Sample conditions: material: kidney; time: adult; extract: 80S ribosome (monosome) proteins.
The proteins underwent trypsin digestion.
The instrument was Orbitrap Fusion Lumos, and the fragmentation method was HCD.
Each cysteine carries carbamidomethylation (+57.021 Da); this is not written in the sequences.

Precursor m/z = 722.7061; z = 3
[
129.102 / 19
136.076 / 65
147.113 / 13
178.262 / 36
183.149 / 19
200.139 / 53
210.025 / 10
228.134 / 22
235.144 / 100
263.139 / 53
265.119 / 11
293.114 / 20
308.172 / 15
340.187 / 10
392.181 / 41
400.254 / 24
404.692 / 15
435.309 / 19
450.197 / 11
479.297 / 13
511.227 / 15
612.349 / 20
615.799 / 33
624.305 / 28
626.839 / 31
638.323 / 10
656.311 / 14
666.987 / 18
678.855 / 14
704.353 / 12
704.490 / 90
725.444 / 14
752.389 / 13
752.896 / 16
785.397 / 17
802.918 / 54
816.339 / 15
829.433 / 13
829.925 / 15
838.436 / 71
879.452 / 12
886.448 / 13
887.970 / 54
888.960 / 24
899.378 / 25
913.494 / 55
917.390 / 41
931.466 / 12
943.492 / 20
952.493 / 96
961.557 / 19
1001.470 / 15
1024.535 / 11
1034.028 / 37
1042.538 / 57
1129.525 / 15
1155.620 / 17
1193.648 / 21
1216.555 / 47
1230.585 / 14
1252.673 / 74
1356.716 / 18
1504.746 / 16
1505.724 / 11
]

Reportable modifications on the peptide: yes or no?
Modifications to report: none.

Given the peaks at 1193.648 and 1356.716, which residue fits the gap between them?
Difference 163.068, in line with tyrosine (Y) (residue mass 163.063).

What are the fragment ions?
y1-H2O+ 129.102
imm(Y) 136.076
y1+ 147.113
a2+ 235.144
b2+ 263.139
int YT 265.119
int YE 293.114
b3+ 392.181
y4+ 400.254
y11++ 678.855
y12++ 752.389
y12++ isotope 752.896
y13++ 802.918
y14-H2O++ 829.433
y14-NH3++ 829.925
y14++ 838.436
y15-NH3++ 879.452
y15++ 887.970
y16-H2O++ 943.492
y16++ 952.493
y8+ 961.557
y17++ 1034.028
y10+ 1193.648
y11+ 1356.716

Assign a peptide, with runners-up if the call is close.
VYEVATFYTMYNRKPVGK (confidence 99%)

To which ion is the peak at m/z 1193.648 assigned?
That peak, m/z 1193.648, is y10+: the last 10 residues (TMYNRKPVGK), charge 1+.

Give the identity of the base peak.
The peak at m/z 235.144 comes from a2+, that is, the first 2 residues (VY), charge 1+, minus CO.

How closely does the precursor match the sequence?
The m/z calculates to 722.7066, so the error is -0.7 ppm.